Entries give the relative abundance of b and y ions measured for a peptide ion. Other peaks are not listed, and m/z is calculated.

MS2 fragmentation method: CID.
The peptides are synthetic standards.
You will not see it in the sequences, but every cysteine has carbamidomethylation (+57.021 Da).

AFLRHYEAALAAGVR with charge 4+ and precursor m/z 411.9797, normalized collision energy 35
137.597(1) [y2++]
166.108(2) [y3++]
175.119(3) [y1]
201.627(17) [y4++]
209.124(1) [b5+++]
219.113(1) [b2]
237.145(10) [y5++]
263.478(1) [b6+++]
274.187(6) [y2]
293.687(1) [y6++]
313.182(1) [b5++]
329.206(1) [y7++]
330.171(1) [b8+++]
331.209(54) [y3]
332.197(10) [b3]
386.540(2) [y11+++]
391.545(2) [b10+++]
402.246(37) [y4]
415.224(1) [b11+++]
429.246(1) [y9++]
438.903(22) [b12+++]
457.910(6) [b13+++]
459.235(4) [b7++]
473.283(10) [y5]
476.269(1) [y13+++]
488.298(2) [b4]
490.933(1) [b14+++]
494.754(4) [b8++]
510.777(7) [y10++]
525.291(1) [y14+++]
530.272(21) [b9++]
579.307(1) [y11++]
586.814(82) [b10++]
622.333(100) [b11++]
625.357(1) [b5]
657.851(6) [b12++]
686.362(1) [b13++]
728.441(1) [y8]
787.434(1) [y14++]
788.420(1) [b6]
857.484(1) [y9]
1059.537(1) [b9]

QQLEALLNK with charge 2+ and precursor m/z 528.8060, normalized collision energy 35
244.166(7) [y4++]
257.124(7) [b2]
261.156(31) [y2]
279.684(1) [y5++]
344.205(1) [y6++]
370.208(4) [b3]
374.240(72) [y3]
400.747(17) [y7++]
487.324(80) [y4]
499.251(2) [b4]
558.361(100) [y5]
570.288(1) [b5]
683.372(2) [b6]
687.404(63) [y6]
796.456(3) [b7]
800.488(45) [y7]
910.499(2) [b8]
928.546(1) [y8]

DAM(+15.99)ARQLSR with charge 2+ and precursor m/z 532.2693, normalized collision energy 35
175.119(6) [y1]
187.071(1) [b2]
252.150(1) [y4++]
262.151(3) [y2]
330.201(1) [y5++]
334.107(2) [b3]
345.155(2) [b6++]
365.720(4) [y6++]
375.235(3) [y3]
405.144(1) [b4]
439.237(2) [y7++]
445.213(17) [b8++]
474.756(100) [y8++]
503.294(7) [y4]
561.245(2) [b5]
659.395(1) [y5]
689.304(2) [b6]
730.432(1) [y6]
802.388(4) [b7]
877.467(1) [y7]
889.420(9) [b8]

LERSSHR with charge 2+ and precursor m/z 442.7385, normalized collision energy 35
175.119(61) [y1]
243.134(6) [b2]
287.153(1) [b5++]
312.178(9) [y2]
321.675(78) [y5++]
355.683(7) [b6++]
386.196(7) [y6++]
399.210(17) [y3]
399.235(17) [b3]
486.242(25) [y4]
486.267(25) [b4]
573.299(5) [b5]
642.343(1) [y5]
710.358(100) [b6]
771.386(1) [y6]